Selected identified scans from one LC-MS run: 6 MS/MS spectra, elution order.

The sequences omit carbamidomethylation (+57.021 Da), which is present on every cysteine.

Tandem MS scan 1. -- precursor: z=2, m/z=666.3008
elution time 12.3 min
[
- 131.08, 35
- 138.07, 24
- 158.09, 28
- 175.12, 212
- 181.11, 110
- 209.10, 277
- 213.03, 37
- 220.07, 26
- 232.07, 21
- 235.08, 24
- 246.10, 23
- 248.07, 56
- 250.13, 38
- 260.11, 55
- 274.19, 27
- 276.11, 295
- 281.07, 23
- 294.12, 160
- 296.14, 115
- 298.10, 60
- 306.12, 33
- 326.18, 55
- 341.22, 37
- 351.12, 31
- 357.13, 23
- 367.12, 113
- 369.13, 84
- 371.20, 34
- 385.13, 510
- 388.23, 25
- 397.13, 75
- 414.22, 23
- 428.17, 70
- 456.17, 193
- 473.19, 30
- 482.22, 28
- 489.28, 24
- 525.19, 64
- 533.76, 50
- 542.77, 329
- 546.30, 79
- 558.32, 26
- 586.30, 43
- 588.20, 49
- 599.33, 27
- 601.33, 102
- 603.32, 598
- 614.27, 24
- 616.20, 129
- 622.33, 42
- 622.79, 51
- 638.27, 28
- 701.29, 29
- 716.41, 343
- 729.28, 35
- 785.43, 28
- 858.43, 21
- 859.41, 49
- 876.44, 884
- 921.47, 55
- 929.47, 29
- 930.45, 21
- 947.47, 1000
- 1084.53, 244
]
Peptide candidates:
1. SCHACIGGTNVR | almost certain
Peak identities: 947.47 [y9]; 876.44 [y8]; 603.32 [y6]; 385.13 [b3]; 716.41 [y7]; 542.77 [y10^2]; 209.10 [int. HA]; 1084.53 [y10]; 175.12 [y1]; 456.17 [b4]; 616.20 [b5]; 367.12 [b3-18]; 181.11 [int. HA-28]; 369.13 [int. CHA]; 546.30 [y5]; 428.17 [a4]; 298.10 [int. CH]; 248.07 [b2]; 622.79 [y11^2]; 533.76 [y10-18^2]; 859.41 [y8-17]; 588.20 [a5]; 586.30 [y6-17]; 729.28 [b6]; 371.20 [y3-17]; 701.29 [a6]; 929.47 [y9-18]; 482.22 [int. HACI]; 158.09 [y1-17]; 274.19 [y2]; 220.07 [a2]; 388.23 [y3]; 489.28 [y4]; 614.27 [y11-17^2]; 357.13 [a3]; 930.45 [y9-17]; 232.07 [int. AC]; 858.43 [y8-18]

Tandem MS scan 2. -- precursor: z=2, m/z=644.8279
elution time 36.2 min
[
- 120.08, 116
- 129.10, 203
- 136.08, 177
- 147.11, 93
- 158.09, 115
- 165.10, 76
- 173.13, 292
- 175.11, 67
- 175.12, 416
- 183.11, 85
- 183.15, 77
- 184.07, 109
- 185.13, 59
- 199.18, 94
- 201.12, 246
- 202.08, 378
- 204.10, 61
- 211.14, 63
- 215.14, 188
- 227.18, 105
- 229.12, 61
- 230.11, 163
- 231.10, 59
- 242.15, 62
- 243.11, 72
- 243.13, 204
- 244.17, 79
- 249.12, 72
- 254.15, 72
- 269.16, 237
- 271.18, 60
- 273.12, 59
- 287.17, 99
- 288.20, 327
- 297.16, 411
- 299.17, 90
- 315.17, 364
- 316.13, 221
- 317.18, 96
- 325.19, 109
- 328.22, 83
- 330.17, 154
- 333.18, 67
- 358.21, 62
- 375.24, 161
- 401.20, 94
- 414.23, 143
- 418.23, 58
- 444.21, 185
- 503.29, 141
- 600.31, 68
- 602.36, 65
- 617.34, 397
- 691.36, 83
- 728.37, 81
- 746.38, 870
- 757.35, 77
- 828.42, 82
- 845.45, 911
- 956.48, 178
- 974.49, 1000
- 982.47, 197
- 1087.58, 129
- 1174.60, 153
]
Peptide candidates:
1. [+43.0058]-ASLEVENQSLR | almost certain
Peak identities: 974.49 [y8]; 845.45 [y7]; 746.38 [y6]; 175.12 [y1]; 297.16 [b3-18]; 617.34 [y5]; 202.08 [b2]; 315.17 [b3]; 288.20 [y2]; 173.13 [int. SL-28]; 201.12 [int. SL]; 243.13 [int. LE]; 215.14 [int. LE-28]; 444.21 [b4]; 956.48 [y8-18]; 375.24 [y3]; 330.17 [int. SLE]; 1174.60 [y10]; 503.29 [y4]; 1087.58 [y9]; 158.09 [y1-17]; 184.07 [b2-18]; 287.17 [a3]; 183.11 [int. SL-18]; 828.42 [y7-17]; 728.37 [y6-18]; 243.11 [int. NQ]; 600.31 [y5-17]; 358.21 [y3-17]; 229.12 [int. EV]; 271.18 [y2-17]

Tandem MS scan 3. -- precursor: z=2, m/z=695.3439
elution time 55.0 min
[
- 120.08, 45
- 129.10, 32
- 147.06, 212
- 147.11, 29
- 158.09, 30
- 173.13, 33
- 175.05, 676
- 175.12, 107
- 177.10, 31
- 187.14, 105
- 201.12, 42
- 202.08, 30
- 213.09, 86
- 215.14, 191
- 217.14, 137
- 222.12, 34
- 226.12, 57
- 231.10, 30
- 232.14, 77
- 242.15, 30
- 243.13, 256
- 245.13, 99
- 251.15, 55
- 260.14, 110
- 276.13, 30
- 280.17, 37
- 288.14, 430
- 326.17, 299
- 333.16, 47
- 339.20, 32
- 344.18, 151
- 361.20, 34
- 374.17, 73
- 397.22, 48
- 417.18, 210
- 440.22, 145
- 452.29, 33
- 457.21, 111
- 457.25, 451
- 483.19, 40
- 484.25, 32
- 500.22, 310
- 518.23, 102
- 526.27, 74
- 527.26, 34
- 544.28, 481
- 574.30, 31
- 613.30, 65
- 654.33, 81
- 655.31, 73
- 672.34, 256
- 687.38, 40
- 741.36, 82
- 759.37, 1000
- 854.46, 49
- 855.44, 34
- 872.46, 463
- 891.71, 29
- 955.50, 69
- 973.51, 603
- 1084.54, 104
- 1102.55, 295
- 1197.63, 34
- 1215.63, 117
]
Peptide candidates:
1. [+43.0058]-MLETLSQSPQGR | almost certain
Peak identities: 759.37 [y7]; 175.05 [b1]; 973.51 [y9]; 544.28 [y5]; 872.46 [y8]; 457.25 [y4]; 288.14 [b2]; 500.22 [b4-18]; 326.17 [int. LET-18]; 1102.55 [y10]; 672.34 [y6]; 243.13 [int. LE]; 147.06 [a1]; 417.18 [b3]; 215.14 [int. TL]; 344.18 [int. LET]; 440.22 [y4-17]; 1215.63 [y11]; 260.14 [a2]; 175.12 [y1]; 187.14 [int. TL-28]; 1084.54 [y10-18]; 518.23 [b4]; 213.09 [int. ET-18]; 741.36 [y7-18]; 654.33 [y6-18]; 232.14 [y2]; 526.27 [y5-18]; 655.31 [y6-17]; 955.50 [y9-18]; 613.30 [b5-18]; 226.12 [int. PQ]; 854.46 [y8-18]; 201.12 [int. LS]; 527.26 [y5-17]; 855.44 [y8-17]; 173.13 [int. LS-28]; 231.10 [int. ET]; 158.09 [y1-17]

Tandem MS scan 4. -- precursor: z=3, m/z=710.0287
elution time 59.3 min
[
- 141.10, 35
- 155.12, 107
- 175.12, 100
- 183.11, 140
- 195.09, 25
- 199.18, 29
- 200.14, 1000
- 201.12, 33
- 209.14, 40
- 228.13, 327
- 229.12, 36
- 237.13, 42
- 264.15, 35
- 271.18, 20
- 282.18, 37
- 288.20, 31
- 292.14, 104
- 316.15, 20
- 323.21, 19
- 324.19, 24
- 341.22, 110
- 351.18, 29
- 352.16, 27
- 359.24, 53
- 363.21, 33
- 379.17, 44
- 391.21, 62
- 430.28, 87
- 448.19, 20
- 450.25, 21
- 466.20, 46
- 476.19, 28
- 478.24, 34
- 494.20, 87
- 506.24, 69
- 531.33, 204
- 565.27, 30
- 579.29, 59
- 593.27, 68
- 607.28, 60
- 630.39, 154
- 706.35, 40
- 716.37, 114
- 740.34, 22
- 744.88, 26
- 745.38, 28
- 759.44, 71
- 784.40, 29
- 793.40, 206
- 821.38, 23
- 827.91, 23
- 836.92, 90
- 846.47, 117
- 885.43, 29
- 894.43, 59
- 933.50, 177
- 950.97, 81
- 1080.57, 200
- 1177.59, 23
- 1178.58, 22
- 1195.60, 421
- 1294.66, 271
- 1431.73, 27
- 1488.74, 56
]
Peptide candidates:
1. NLIDSPGHVDFSSEVTAALR | almost certain
Peak identities: 200.14 [a2]; 228.13 [b2]; 1294.66 [y12]; 793.40 [y15^2]; 531.33 [y5]; 1080.57 [y10]; 933.50 [y9]; 630.39 [y6]; 183.11 [int. VT-18]; 846.47 [y8]; 716.37 [y13^2]; 341.22 [b3]; 292.14 [int. PGH]; 175.12 [y1]; 836.92 [y16^2]; 430.28 [y4]; 950.97 [y18^2]; 759.44 [y7]; 506.24 [int. PGHVD]; 391.21 [int. PGHV]; 894.43 [y17^2]; 1488.74 [y14]; 359.24 [y3]; 379.17 [int. SPGH]; 237.13 [int. HV]; 209.14 [int. HV-28]; 229.12 [int. ID]; 201.12 [int. VT]; 288.20 [y2]; 885.43 [b17^2]; 784.40 [y15-18^2]; 745.38 [y14^2 isotope]; 1431.73 [y13]; 352.16 [int. HVD]; 744.88 [y14^2]; 195.09 [int. GH]; 324.19 [b3-17]; 827.91 [y16-18^2]; 1177.59 [y11-18]; 1178.58 [y11-17]; 271.18 [y2-17]; 316.15 [int. IDS]; 323.21 [b3-18]

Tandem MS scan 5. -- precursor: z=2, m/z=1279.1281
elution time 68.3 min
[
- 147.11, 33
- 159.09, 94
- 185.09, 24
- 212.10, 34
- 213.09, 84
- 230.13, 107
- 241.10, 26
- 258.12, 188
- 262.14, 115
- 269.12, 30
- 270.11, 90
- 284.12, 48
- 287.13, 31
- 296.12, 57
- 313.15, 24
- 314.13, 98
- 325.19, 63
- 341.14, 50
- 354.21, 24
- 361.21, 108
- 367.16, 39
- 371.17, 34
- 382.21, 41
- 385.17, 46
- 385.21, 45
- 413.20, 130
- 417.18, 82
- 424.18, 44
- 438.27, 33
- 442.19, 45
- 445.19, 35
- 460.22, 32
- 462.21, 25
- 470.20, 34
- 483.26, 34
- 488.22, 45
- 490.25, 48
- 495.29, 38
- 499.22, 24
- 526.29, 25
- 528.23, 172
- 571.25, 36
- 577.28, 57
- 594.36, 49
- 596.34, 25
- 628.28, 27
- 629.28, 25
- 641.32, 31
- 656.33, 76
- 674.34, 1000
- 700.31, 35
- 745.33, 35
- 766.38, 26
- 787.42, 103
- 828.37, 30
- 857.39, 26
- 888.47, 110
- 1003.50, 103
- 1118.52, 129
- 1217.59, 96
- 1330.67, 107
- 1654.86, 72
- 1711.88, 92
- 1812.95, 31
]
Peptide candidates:
1. WAFGPDATGPNILVDDTLPSEVDK | almost certain
Peak identities: 674.34 [y6]; 258.12 [b2]; 528.23 [int. PSEVD]; 413.20 [int. PSEV]; 1118.52 [y10]; 262.14 [y2]; 888.47 [y8]; 361.21 [y3]; 230.13 [a2]; 1330.67 [y12]; 787.42 [y7]; 1003.50 [y9]; 314.13 [int. PSE]; 1217.59 [y11]; 159.09 [immonium W]; 1711.88 [y16]; 270.11 [int. GPD]; 213.09 [int. PD]; 417.18 [int. FGPD]; 656.33 [y6-18]; 1654.86 [y15]; 325.19 [int. PNI]; 577.28 [y5]; 296.12 [int. PSE-18]; 341.14 [int. GPDA]; 490.25 [y4]; 284.12 [int. PDA]; 385.17 [int. PDAT]; 442.19 [int. PDATG]; 382.21 [int. GPNI]; 745.33 [b7]; 445.19 [int. DDTL]; 212.10 [int. PN]; 438.27 [int. PNIL]; 147.11 [y1]; 828.37 [b8-18]; 269.12 [int. GPN]; 462.21 [b4]; 185.09 [int. PS]

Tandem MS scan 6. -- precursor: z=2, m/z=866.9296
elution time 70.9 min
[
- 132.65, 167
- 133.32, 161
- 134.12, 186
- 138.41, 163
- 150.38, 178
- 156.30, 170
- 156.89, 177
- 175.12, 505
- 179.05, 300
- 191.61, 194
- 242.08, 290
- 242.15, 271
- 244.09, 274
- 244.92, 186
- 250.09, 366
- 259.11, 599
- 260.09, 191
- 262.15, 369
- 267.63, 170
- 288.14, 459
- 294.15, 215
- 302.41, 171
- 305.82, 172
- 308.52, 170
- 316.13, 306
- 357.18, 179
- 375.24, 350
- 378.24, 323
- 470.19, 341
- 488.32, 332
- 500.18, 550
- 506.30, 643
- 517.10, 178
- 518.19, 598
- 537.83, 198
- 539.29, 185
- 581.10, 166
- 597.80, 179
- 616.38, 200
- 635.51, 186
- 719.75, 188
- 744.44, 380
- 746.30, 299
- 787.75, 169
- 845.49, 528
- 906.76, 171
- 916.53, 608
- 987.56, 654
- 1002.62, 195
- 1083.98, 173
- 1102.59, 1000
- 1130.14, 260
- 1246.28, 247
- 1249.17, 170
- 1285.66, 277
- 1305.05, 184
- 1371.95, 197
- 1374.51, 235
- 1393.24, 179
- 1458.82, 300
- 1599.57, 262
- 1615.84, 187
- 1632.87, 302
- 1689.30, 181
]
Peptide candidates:
1. [-17.0265]-QFGSDLDAATQQLLSR | almost certain
Peak identities: 1102.59 [y10]; 987.56 [y9]; 916.53 [y8]; 259.11 [b2]; 518.19 [b5]; 500.18 [b5-18]; 845.49 [y7]; 175.12 [y1]; 288.14 [a3]; 744.44 [y6]; 262.15 [y2]; 375.24 [y3]; 488.32 [y4]; 316.13 [b3]; 746.30 [b7]; 242.08 [int. GSD-18]; 242.15 [int. QL]; 616.38 [y5]; 260.09 [int. GSD]

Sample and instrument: Taxon: Homo sapiens. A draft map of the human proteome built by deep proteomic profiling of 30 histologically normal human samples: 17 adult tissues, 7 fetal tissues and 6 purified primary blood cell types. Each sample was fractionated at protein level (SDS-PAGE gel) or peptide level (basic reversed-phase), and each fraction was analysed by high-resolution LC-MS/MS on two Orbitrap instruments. Sample details: clinical group: histologically normal; time: adult; material: monocytes; extract: basic reversed-phase peptide fractionation; method: basic reversed-phase fractionation, LTQ Orbitrap Elite; fraction: 27. Fragmentation was carried out by HCD.